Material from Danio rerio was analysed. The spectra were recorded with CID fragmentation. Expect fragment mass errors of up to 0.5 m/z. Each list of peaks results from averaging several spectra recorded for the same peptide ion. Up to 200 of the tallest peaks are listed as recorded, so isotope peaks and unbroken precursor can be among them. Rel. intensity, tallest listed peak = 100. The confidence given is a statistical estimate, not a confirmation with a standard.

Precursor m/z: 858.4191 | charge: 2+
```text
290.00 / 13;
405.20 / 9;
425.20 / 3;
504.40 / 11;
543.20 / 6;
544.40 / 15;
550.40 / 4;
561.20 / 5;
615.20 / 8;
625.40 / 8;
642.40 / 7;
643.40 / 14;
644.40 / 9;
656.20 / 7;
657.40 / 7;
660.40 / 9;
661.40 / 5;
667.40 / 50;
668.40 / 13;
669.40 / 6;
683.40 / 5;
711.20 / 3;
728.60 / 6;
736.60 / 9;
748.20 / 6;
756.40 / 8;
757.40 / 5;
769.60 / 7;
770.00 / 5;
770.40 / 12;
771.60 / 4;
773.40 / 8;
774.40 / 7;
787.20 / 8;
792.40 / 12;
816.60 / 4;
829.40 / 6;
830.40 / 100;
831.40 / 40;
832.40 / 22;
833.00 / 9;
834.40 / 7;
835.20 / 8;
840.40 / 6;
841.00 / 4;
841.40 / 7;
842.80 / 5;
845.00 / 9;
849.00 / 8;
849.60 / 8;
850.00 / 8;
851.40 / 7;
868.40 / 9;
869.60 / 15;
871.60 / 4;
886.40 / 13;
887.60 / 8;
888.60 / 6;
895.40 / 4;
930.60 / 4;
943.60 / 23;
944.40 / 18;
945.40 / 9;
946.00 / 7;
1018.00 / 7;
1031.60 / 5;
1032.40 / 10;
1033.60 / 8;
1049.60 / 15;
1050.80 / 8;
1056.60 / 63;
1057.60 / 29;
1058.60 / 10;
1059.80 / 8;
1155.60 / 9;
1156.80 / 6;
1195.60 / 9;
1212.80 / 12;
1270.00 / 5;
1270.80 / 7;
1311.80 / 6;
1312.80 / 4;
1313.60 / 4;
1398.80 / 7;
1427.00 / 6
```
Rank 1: VSMENVLIYYVDDR
Assignment confidence: almost certain
Mods: none; Calculated monoisotopic mass: 1714.8236 Da; Bonds covered: 7 of 13; Order taken from the database: V1-N5, D12-R14
What each peak is: y2 or a3 (290.00), y3 (405.20), y4 (504.40), b5-H2O (543.20), b5-NH3 (544.40), b5 (561.20), b6-H2O (642.40), b6-NH3 (643.40), b6 (660.40), b6+i (661.40), y5 (667.40), y5+i (668.40), b7 (773.40), y6 (830.40), y6+i (831.40), parent-H2O^2 (849.60), b8-H2O (868.40), b8-NH3 (869.60), b8 (886.40), b8+i (887.60), y7 (943.60), b9-H2O (1031.60), b9 (1049.60), y8 (1056.60), y8+i (1057.60), y9 (1155.60), b10-NH3 (1195.60), b10 (1212.80), b11 (1311.80), b11+i (1312.80)